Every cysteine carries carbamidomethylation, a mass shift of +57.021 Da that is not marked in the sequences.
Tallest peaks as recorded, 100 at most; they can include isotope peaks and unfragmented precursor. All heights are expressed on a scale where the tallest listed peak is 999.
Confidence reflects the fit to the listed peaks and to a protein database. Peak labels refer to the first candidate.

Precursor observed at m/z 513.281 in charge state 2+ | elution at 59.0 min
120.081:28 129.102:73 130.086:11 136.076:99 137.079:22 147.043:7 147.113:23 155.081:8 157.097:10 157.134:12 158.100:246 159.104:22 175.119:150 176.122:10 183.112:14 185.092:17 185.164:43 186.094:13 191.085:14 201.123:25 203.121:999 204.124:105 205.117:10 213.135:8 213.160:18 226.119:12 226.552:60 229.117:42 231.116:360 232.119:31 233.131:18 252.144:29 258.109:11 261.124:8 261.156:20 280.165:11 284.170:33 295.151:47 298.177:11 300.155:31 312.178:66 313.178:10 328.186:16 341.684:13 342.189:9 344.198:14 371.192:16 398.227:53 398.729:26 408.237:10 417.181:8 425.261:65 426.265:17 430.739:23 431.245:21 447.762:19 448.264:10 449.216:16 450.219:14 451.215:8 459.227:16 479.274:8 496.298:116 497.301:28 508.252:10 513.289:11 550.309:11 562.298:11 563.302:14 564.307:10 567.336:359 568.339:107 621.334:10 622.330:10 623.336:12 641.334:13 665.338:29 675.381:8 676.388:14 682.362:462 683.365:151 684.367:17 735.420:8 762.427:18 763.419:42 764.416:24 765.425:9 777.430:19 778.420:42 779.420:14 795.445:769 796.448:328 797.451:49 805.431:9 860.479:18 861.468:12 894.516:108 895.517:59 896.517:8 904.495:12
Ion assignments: {"175.119": "y1 +R", "312.178": "y2 +H", "425.261": "y3 +I", "496.298": "y4 +A", "567.336": "y5 +A", "284.170": "y5 2+", "682.362": "y6 +D", "341.684": "y6 2+", "795.445": "y7 +L", "398.227": "y7 2+", "894.516": "y8 +V", "447.762": "y8 2+", "231.116": "b2 +MV", "344.198": "b3 +L", "459.227": "b4 +D", "295.151": "y2-NH3", "408.237": "y3-NH3", "479.274": "y4-NH3", "550.309": "y5-NH3", "665.338": "y6-NH3", "777.430": "y7-H2O", "778.420": "y7-NH3", "203.121": "a2", "185.164": "int. VL-CO", "201.123": "int. LD-CO", "213.160": "int. VL", "229.117": "int. LD", "258.109": "int. DAA", "300.155": "int. LDA", "328.186": "int. VLD", "371.192": "int. LDAA", "176.122": "y1 iso1", "204.124": "a2 iso1", "232.119": "b2 iso1", "313.178": "y2 iso1", "342.189": "y6 2+ iso1", "398.729": "y7 2+ iso1", "426.265": "y3 iso1", "448.264": "y8 2+ iso1", "497.301": "y4 iso1", "568.339": "y5 iso1", "683.365": "y6 iso1", "684.367": "y6 iso2", "779.420": "y7-NH3 iso1", "796.448": "y7 iso1", "797.451": "y7 iso2", "895.517": "y8 iso1", "896.517": "y8 iso2"}
Proposed sequence: MVLDAAIHR [firm, 99%]
Calculated monoisotopic mass: 1024.5488 Da
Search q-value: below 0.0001
Species: Fervidobacterium pennivorans
Measured neutral mass: 1024.547 Da
Peptide ends: one end was not made by the enzyme

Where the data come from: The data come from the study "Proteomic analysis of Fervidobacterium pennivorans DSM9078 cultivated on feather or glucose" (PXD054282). The sample was obtained from Fervidobacterium pennivorans DSM 9078. Conditions of this sample: strain: DSM 9078; genome: CP003260. Proteolytic enzyme: trypsin. The data come from Orbitrap Exploris 480.